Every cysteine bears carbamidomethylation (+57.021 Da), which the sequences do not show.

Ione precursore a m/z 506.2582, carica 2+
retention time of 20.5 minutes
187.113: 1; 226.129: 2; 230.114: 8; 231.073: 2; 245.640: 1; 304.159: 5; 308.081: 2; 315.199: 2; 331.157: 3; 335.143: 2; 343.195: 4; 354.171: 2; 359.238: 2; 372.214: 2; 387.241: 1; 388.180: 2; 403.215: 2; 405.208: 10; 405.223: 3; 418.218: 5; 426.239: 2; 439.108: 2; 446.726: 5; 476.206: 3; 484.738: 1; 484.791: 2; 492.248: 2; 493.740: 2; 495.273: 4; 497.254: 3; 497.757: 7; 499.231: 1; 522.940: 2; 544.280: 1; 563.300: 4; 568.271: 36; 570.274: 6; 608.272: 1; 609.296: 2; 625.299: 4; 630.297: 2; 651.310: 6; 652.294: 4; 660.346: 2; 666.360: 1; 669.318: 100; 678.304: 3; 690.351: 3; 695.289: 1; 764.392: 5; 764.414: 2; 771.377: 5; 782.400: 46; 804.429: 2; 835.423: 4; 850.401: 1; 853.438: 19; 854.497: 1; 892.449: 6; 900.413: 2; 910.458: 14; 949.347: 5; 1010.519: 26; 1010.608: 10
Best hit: TGALTYTER (0.99)
Modified residues: none; Calculated monoisotopic mass: 1010.5033 Da; Error: -1.4 ppm; Matched intensity: 69%; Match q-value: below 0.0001; Source protein: Membrane alanine aminopeptidase (CCNA_01202, A0A0H3C5Y0); Measured neutral mass: 1010.502 Da; Stretches of unproven order: E8-R9
Ions assigned:
| m/z | ion |
|---|---|
| 230.114 | b3 |
| 304.159 | y2 |
| 315.199 | a4 |
| 343.195 | b4 |
| 388.180 | y3-17 |
| 405.208 | y3 |
| 418.218 | y7-18^2+ |
| 426.239 | b5-18 |
| 446.726 | y8-18^2+ |
| 497.254 | precursor-18^2+ |
| 568.271 | y4 |
| 651.310 | y5-18 |
| 652.294 | y5-17 |
| 669.318 | y5 |
| 690.351 | b7-18 |
| 764.392 | y6-18 |
| 782.400 | y6 |
| 835.423 | y7-18 |
| 853.438 | y7 |
| 892.449 | y8-18 |
| 910.458 | y8 |

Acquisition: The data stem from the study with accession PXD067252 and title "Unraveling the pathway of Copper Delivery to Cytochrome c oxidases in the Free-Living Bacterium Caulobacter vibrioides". Sample: Caulobacter vibrioides NA1000. Sample conditions: strain: NA1000; material: whole cells. The protease used was trypsin. Instrument = timsTOF Pro.